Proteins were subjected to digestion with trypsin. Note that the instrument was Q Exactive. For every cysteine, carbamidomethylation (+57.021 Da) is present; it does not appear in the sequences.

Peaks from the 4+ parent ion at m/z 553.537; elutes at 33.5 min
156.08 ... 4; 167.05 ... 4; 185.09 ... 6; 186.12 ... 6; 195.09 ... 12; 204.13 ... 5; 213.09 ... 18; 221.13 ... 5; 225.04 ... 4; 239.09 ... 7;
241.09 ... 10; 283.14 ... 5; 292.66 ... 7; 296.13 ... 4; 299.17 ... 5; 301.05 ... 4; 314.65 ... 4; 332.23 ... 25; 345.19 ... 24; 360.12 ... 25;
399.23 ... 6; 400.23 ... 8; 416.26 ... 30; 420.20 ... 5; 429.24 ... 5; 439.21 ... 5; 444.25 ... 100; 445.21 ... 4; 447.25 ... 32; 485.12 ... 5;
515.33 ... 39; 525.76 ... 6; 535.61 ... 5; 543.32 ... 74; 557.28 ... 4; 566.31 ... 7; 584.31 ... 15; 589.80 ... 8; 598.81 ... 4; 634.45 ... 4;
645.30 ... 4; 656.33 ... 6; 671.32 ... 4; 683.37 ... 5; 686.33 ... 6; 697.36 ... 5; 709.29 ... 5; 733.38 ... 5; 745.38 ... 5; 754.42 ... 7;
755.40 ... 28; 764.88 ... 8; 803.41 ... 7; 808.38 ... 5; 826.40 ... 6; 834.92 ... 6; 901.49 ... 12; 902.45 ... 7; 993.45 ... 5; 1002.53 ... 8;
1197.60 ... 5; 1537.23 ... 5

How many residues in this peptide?
It has 20 residues.

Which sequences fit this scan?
{"RSTVVPDM[Oxidation]IGHTFAVHN[Deamidated]GKK": 0.98}

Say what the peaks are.
y3 332.23 | y4 447.25 | y5 584.31 | y5^2 292.66 | y7 754.42 | y8 901.49 | y9 1002.53 | y11^2 598.81 | b3 345.19 | b4 444.25 | b5 543.32 | b7 755.40 | b14^2 764.88 | y4-18 429.24 | y11-18^2 589.80 | y15-17^2 826.40 | a4 416.26 | a5 515.33 | internal PD-28 185.09 | internal GK 186.12 | internal GH 195.09 | internal PD 213.09 | internal PDM[Oxidation] 360.12

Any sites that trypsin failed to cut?
2 in total, after R1 and K19.

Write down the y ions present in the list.
y3, y4, y5, y7, y8, y9 and y11.

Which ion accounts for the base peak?
m/z 444.25 = b4; the first 4 residues (RSTV), charge 1+.